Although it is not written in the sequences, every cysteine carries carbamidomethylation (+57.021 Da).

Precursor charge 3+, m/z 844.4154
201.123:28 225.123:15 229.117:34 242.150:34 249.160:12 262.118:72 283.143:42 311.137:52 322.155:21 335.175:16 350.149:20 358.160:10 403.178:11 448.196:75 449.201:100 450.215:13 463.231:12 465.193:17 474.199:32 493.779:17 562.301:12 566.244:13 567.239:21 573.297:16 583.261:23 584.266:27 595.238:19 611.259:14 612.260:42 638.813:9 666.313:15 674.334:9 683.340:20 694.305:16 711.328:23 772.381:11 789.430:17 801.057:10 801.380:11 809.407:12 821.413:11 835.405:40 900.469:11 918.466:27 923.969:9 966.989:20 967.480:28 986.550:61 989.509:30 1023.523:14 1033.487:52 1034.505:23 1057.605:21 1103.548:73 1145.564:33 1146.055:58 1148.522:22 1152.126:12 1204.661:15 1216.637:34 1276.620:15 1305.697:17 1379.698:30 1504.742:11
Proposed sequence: LQDELSEVIDIKDPDFTPATER (near certain, 99%)
Molecular formula: C110H175N27O41; Calculated monoisotopic mass: 2530.2439 Da; Precursor error: -7.7 ppm; Intensity explained: 17%; Protein match: Protein SHQ1 homolog (Shq1, G3GS48); Residues: 163-184; Precursor neutral mass: 2530.224 Da
What each peak is:
ion	m/z
y9	1033.487
b2	242.150
y20++	1145.564
y10	1148.522
y17++	966.989
y5	573.297
b2-NH3	225.123
y11	1276.620
y18++	1023.523
y10-NH3++	566.244
y14++	809.407
y13	1504.742
y7	821.413
y6	674.334
y11++	638.813

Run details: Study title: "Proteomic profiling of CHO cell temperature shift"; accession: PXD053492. This sample is of Cricetulus griseus origin. Recorded for this sample: strain: CHO-K1 (monoclonal antibody producing); material: cells; medium: SFM-II; treatment: 37 °C (no shift). The proteins had been digested by trypsin. Precursors were fragmented using HCD; instrument: Orbitrap Eclipse.